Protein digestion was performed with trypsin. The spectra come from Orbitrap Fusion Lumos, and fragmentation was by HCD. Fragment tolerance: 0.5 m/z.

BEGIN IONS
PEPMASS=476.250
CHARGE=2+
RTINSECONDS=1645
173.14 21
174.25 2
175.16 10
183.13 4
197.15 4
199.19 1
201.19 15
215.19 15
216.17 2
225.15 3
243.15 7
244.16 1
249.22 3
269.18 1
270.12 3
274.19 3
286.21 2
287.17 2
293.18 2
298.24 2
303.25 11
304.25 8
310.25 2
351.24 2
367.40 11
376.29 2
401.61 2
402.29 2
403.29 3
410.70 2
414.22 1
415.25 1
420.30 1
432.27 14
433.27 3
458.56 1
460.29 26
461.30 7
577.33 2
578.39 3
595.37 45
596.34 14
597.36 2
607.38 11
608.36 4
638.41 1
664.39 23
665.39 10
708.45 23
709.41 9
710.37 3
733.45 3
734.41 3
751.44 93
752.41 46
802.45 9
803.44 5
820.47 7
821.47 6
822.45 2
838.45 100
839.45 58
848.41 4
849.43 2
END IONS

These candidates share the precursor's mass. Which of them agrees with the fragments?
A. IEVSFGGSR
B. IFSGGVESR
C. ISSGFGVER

Option: C; peptide: ISSGFGVER.

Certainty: 0.99
Fragment annotation: 175.16 -> y1 +R; 403.29 -> y3 +VE; 460.29 -> y4 +G; 607.38 -> y5 +F; 664.39 -> y6 +G; 751.44 -> y7 +S; 838.45 -> y8 +S; 201.19 -> b2 +IS; 286.21 -> y2-H2O; 733.45 -> y7-H2O; 367.40 -> y7-H2O++; 820.47 -> y8-H2O; 183.13 -> b2-H2O; 270.12 -> b3-H2O; 173.14 -> a2; 461.30 -> y4 isotope; 608.36 -> y5 isotope; 665.39 -> y6 isotope; 752.41 -> y7 isotope; 839.45 -> y8 isotope